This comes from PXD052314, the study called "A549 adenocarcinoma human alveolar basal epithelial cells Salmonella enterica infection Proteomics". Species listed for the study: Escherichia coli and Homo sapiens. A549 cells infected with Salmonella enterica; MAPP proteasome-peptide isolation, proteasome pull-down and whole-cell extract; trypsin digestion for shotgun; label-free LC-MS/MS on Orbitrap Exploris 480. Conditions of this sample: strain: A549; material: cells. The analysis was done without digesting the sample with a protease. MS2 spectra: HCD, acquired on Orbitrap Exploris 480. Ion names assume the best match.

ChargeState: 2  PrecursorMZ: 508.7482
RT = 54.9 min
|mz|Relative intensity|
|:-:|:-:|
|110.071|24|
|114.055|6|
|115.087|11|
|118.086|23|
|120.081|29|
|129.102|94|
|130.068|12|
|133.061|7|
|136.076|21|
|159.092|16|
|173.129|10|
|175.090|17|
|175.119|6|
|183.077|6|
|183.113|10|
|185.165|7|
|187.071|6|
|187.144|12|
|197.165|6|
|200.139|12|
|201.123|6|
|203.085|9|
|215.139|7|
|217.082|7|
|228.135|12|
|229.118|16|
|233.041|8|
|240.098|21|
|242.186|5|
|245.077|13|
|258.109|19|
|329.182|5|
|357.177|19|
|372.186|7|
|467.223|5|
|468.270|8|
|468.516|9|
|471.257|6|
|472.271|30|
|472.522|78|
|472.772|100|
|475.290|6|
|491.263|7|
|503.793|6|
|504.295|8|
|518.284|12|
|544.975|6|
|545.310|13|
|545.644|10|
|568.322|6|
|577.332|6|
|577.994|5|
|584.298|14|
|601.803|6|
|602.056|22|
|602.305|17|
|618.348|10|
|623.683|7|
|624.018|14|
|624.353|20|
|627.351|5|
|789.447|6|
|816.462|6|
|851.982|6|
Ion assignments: 118.086 (y1), 114.055 (b1), 258.109 (b3), 357.177 (b4), 229.118 (y2-H2O), 183.077 (b2-H2O), 240.098 (b3-H2O), 467.223 (b5-H2O), 329.182 (a4)
Sequences that fit: {"[Acetyl]-ASGVQVADEV": "probable, 90%"}
Formula: C42H69N11O18
Error: -0.4 ppm
Intensity explained: 13%
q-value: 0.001
Protein match: Destrin (DSTN, P60981)
Residues: 2-11
Observed mass: 1015.482 Da